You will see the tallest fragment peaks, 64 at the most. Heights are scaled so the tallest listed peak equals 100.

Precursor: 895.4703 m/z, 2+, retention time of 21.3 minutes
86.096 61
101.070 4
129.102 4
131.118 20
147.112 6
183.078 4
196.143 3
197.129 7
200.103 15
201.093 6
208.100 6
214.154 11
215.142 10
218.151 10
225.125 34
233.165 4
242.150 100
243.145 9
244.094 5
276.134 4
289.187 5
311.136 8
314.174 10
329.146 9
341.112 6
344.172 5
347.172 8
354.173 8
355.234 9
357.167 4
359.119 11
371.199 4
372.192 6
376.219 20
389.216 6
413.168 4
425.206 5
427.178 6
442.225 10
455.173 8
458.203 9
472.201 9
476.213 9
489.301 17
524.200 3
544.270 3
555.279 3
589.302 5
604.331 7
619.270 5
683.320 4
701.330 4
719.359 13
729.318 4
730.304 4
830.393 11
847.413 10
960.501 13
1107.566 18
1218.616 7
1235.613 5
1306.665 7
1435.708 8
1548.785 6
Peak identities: 147.112 is y1 +K, 218.151 is y2 +A, 289.187 is y3 +A, 376.219 is y4 +S, 489.301 is y5 +I, 604.331 is y6 +D, 719.359 is y7 +D, 847.413 is y8 +Q, 960.501 is y9 +L, 1107.566 is y10 +F, 1306.665 is y12 +AQ, 1435.708 is y13 +E, 1548.785 is y14 +I, 242.150 is b2 +LQ, 355.234 is b3 +I, 129.102 is y1-H2O, 830.393 is y8-NH3, 225.125 is b2-NH3, 214.154 is a2, 200.103 is internal AQ, 244.094 is internal QD, 276.134 is internal QF, 311.136 is internal EAQ-H2O, 329.146 is internal EAQ, 347.172 is internal AQF, 359.119 is internal QDD, 389.216 is internal QFL, 472.201 is internal LQDD, 476.213 is internal EAQF, 86.096 is L/I immonium, 101.070 is Q immonium
Potential peptides: {"LQIEAQFLQDDISAAK": 0.99}
Mods: none | Elemental formula: C79H128N20O27 | Error: +0.1 ppm | Backbone bonds with an ion: 13 of 15 | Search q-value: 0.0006 | Protein match: Filensin (BFSP1, Q06002) | Position in protein: 157-172 | Organism: Bos taurus | Order taken from the database: L1-Q2, A5-Q6

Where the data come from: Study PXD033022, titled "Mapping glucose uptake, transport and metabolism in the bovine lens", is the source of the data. The biological material was derived from Bos taurus. Proteolysis: trypsin. Measurements were performed with TripleTOF 5600 as the instrument.